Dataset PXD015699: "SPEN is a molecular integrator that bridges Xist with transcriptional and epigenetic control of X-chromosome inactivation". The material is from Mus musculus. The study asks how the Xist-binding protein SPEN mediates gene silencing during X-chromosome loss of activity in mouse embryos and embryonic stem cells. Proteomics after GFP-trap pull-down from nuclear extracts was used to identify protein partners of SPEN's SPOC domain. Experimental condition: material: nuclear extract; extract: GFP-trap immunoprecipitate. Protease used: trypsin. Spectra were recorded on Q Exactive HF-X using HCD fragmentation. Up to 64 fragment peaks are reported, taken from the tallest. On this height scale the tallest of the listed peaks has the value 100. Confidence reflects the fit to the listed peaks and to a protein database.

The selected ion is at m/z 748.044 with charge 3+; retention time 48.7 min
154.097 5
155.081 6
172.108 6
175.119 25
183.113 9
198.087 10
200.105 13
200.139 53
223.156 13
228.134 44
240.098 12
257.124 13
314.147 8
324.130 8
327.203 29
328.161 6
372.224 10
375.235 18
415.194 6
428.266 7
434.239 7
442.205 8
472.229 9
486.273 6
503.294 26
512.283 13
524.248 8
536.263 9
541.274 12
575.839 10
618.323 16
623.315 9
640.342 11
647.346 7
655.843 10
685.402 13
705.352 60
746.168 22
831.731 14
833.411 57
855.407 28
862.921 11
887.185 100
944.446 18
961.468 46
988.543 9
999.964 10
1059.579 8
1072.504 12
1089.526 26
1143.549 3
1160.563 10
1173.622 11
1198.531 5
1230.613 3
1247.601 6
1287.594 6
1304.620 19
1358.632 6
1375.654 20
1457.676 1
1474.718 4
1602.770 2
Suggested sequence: NLVNAQQVAGSAQQQSDQSIR
ID confidence: 0.99
Molecular formula: C90H152N32O35
Backbone bonds with an ion: 17 of 20
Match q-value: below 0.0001
From protein: Terminal uridylyltransferase 4 (Tut4, B2RX14)
Species: Mus musculus
Precursor neutral mass: 2241.110 Da
Assignments: 705.35 (y6); 833.41 (y7); 200.14 (a2); 961.47 (y8); 228.13 (b2); 327.20 (b3); 1089.53 (y9); 503.29 (y4); 175.12 (y1); 1375.65 (y13); 1304.62 (y12); 944.45 (y8-NH3); 375.24 (y3); 618.32 (y5); 200.11 (internal AQ); 257.12 (internal QQ); 512.28 (b5); 1072.50 (y9-NH3); 640.34 (b6); 1160.56 (y10); 536.26 (y9-H2O++); 472.23 (y8-H2O++); 623.32 (b6-NH3); 442.21 (internal NAQQ); 314.15 (internal NAQ); 1287.59 (y12-NH3); 328.16 (internal AQQ); 172.11 (internal AQ-CO); 415.19 (internal SAQQ); 1358.63 (y13-NH3); 1247.60 (y11); 1474.72 (y14); 1143.55 (y10-NH3); 1602.77 (y15)